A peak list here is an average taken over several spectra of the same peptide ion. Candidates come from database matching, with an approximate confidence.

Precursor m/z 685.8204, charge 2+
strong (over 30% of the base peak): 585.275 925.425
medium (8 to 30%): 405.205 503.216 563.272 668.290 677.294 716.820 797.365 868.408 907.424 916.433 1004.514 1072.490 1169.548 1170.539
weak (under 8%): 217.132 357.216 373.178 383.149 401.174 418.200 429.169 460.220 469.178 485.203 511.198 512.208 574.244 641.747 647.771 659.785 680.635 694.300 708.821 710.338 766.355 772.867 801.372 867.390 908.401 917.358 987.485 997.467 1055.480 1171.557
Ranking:
* SNPFGASFGTSGNK, almost certain, 99%
PTMs: none | Molecular formula: C59H87N17O21 | Backbone bonds with an ion: 8 of 13 | Residues the ladder does not order: S1-N2, G9-T10, S11-K14
Peak annotations:
373.178  int(PFGA)
405.205  y4
429.169  b4-NH3
485.203  b5-H2O
503.216  b5
563.272  y6
574.244  b6
585.275  y12(2+)
677.294  precursor-NH3(2+)
710.338  y7
797.365  y8
868.408  y9
907.424  y10-H2O
908.401  y10-NH3
925.425  y10
1055.480  y11-NH3
1072.490  y11
1169.548  y12
1170.539  y12+i
1171.557  y12+2i

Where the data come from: Taxon: Zea mays. Fragmentation | CID.